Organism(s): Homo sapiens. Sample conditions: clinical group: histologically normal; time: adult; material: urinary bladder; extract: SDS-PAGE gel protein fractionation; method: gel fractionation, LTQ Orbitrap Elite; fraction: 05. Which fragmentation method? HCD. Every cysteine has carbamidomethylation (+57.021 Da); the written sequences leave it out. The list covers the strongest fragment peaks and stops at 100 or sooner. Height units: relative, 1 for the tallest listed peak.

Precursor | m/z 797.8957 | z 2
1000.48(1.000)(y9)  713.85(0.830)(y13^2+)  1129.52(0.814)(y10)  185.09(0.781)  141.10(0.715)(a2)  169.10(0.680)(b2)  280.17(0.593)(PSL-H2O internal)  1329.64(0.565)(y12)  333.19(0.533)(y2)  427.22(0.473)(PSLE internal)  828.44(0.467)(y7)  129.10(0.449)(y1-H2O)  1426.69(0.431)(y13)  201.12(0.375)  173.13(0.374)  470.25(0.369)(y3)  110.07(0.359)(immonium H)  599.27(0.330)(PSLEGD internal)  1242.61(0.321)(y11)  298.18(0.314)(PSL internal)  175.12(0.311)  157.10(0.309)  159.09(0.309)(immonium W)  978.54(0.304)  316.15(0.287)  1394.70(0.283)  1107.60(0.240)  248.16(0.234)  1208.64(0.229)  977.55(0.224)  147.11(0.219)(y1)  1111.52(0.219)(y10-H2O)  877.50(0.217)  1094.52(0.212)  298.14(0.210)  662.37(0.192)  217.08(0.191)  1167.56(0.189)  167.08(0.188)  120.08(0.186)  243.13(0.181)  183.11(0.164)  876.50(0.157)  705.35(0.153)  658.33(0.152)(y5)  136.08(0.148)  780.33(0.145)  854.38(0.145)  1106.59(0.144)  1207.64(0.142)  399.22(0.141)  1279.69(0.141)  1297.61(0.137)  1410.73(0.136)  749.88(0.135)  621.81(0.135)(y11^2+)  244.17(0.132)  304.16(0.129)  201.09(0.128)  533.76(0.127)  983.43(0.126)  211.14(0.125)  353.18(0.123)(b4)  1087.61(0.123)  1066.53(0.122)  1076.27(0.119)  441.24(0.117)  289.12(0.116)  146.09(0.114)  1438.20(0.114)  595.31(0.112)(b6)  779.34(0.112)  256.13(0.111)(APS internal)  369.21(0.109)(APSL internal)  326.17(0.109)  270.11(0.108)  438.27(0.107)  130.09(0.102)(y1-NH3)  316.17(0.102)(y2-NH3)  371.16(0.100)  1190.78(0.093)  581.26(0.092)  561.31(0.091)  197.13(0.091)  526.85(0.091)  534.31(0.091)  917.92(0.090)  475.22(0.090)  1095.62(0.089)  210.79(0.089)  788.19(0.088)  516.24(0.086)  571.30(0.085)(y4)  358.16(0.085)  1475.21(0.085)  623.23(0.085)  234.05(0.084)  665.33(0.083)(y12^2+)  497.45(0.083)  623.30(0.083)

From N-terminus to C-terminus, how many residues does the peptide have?
It has 15 residues.

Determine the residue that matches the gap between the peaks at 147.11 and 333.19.
Measured gap 186.08 versus residue mass 186.08: a match to tryptophan (W).

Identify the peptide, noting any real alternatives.
1. PAPSLEGDLGSTHWK (confident)